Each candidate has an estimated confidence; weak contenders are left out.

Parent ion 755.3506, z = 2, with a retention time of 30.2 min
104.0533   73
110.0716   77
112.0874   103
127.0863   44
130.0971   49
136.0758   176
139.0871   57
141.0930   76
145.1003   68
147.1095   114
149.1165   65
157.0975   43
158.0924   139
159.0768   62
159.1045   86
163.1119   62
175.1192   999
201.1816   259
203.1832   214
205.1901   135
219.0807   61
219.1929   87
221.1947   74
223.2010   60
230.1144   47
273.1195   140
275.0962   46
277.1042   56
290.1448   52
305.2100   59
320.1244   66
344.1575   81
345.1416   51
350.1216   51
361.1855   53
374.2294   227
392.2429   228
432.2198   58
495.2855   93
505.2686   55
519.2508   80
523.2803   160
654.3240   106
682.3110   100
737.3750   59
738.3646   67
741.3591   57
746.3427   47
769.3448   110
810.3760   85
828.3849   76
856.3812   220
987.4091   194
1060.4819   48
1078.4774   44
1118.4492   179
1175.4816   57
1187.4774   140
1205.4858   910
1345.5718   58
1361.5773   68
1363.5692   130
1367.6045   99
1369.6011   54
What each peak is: 175.1192 (y1) | 392.2429 (b1) | 856.3812 (y8) | 987.4091 (y9) | 1118.4492 (y10) | 136.0758 (Imm-Y) | 523.2803 (b2) | 273.1195 (y2-NH3) | 158.0924 (y1-NH3) | 769.3448 (y7) | 654.3240 (b3) | 112.0874 (Imm-R-NH3) | 682.3110 (y6) | 495.2855 (a2) | 810.3760 (b5-H2O) | 344.1575 (y3-NH3) | 519.2508 (y5) | 828.3849 (b5) | 104.0533 (Imm-M) | 159.0768 (internal SA) | 219.0807 (internal MS) | 305.2100 (intact tag) | 432.2198 (y4) | 741.3591 (b4) | 505.2686 (b2-H2O) | 361.1855 (y3) | 290.1448 (y2) | 345.1416 (internal SAAD) | 350.1216 (internal MMS) | 1060.4819 (b7-H2O) | 230.1144 (internal SAA) | 746.3427 (precursor-H2O^2+) | 1078.4774 (b7)
Hits: {"[iTRAQ8plex]-SMMSSYSAADR": 0.99}
Mass error: -2.6 ppm
Share of listed intensity explained: 53%
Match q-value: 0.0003
Observed mass: 1508.687 Da
Order not shown by the fragments: none

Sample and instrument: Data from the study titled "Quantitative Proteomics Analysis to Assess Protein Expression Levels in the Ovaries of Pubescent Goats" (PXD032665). Species sampled: Capra hircus. Sample details: strain: Anhui white goat; material: ovary; itraq mix: prepubertal and pubertal ovaries. Proteolysis: trypsin. Data were collected on Q Exactive HF.